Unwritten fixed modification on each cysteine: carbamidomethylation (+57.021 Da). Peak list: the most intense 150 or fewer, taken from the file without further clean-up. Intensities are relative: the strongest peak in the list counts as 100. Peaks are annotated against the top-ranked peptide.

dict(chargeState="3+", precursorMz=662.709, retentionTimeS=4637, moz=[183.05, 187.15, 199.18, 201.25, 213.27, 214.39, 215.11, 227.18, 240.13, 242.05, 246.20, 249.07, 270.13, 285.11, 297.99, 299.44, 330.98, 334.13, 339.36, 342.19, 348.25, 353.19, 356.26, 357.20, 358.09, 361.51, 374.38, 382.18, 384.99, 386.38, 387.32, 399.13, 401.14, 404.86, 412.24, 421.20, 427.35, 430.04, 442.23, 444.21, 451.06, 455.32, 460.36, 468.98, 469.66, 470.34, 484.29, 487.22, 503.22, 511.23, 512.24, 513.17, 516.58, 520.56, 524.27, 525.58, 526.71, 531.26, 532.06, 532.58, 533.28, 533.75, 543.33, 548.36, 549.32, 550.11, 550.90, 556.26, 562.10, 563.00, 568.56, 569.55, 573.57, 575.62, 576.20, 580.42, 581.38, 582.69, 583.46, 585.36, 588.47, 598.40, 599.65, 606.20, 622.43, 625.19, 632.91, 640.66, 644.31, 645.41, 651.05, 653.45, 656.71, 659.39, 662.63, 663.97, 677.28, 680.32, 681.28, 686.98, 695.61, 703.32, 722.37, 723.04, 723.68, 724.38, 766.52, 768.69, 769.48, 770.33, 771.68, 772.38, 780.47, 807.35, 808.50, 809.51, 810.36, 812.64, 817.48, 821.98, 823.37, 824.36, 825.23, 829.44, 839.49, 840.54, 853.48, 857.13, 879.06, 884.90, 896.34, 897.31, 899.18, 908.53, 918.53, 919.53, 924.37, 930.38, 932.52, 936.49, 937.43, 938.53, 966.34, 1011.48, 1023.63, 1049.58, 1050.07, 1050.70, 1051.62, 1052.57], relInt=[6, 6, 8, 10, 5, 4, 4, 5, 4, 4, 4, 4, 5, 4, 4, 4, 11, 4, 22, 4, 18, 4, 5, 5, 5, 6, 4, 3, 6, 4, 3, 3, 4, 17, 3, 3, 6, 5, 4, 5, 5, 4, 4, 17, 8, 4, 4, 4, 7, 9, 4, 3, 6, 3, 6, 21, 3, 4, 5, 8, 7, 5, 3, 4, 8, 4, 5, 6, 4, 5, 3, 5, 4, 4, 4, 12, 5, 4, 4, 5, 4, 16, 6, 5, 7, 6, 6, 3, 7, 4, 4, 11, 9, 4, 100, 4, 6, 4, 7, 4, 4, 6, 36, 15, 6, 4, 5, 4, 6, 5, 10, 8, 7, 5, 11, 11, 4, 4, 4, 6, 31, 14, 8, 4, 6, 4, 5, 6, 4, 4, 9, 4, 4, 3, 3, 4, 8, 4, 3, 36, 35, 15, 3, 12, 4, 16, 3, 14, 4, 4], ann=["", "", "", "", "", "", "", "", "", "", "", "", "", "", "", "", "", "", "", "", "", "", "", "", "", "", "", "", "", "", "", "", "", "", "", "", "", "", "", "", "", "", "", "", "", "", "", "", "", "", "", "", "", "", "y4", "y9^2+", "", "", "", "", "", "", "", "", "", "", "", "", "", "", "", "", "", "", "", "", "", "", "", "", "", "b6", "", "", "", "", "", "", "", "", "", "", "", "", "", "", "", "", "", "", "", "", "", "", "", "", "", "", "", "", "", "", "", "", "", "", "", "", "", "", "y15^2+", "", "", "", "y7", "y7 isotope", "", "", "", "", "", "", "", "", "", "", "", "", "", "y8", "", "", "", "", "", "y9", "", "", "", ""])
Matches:
  KDPLSGLLLLPAMLEGYR: probable, 95%
PTMs: none | Formula: C91H152N22O25S | Bonds covered: 6 of 17 | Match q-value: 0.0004 | Protein: Envoplakin (Evpl, Q9D952) | Position in protein: 2003-2020 | Species: Mus musculus | Precursor neutral mass: 1985.105 Da

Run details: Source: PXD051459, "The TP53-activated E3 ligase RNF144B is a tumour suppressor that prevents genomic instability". The sample analysed here came from Mus musculus. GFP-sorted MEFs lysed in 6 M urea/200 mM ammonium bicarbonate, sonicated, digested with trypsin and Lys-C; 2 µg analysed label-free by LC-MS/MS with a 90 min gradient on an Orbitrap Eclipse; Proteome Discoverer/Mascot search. Sample conditions: material: oncogene-expressing (E1A, HRas G12V) mouse embryonic fibroblasts; genotype: control shRNA (Renilla); medium: DMEM with 10% FBS. The proteins underwent trypsin digestion. Spectra were acquired by HCD fragmentation; the instrument was Orbitrap Eclipse. Low-resolution MS/MS; allow 0.5 m/z on fragment masses.